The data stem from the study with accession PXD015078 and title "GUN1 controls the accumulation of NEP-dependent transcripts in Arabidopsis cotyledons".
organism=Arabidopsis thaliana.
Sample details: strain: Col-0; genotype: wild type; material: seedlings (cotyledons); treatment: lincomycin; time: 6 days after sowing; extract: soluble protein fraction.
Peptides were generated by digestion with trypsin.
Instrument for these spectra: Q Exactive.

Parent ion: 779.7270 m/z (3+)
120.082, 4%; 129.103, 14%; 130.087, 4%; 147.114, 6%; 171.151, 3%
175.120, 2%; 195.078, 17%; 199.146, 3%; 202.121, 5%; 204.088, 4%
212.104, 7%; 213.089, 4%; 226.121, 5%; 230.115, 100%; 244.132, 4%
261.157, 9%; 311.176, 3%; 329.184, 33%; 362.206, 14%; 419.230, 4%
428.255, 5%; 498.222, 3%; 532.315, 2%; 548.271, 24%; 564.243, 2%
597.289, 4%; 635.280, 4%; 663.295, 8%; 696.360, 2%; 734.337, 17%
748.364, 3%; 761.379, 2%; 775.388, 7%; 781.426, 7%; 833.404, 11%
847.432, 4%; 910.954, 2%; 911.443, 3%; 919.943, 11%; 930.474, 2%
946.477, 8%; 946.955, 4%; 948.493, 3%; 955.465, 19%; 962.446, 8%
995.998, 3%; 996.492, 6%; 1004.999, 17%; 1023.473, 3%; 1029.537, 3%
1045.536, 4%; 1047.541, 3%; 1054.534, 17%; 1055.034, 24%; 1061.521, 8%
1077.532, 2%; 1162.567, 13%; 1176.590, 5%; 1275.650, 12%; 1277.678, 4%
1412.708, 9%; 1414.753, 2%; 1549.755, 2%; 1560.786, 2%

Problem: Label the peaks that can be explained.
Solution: 129.103 y1-18, 130.087 y1-17, 147.114 y1, 171.151 int VV-28, 199.146 int VV, 202.121 a2, 212.104 b2-18, 213.089 b2-17, 230.115 b2, 244.132 y2-17, 261.157 y2, 311.176 b3-18, 329.184 b3, 362.206 y3, 428.255 b4, 548.271 y5, 663.295 y6, 734.337 y7, 775.388 y14^2, 833.404 y8, 919.943 y17^2, 946.955 y18-17^2, 955.465 y18^2, 962.446 y9, 995.998 y19-18^2, 996.492 y19-17^2, 1004.999 y19^2, 1045.536 y20-18^2, 1054.534 y20^2, 1055.034 y20^2 isotope, 1061.521 y10, 1162.567 y11, 1275.650 y12, 1412.708 y13, 1549.755 y14

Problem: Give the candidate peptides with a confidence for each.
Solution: TQVVAGTMHHLTVEVADGETNK
Confidence: 99%

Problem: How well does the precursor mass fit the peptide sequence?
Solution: Expected m/z 779.7216; deviation +6.9 ppm.

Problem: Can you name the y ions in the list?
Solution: y1, y2, y3, y5, y6, y7, y8, y9, y10, y11, y12, y13, y14, y17, y18, y19 and y20.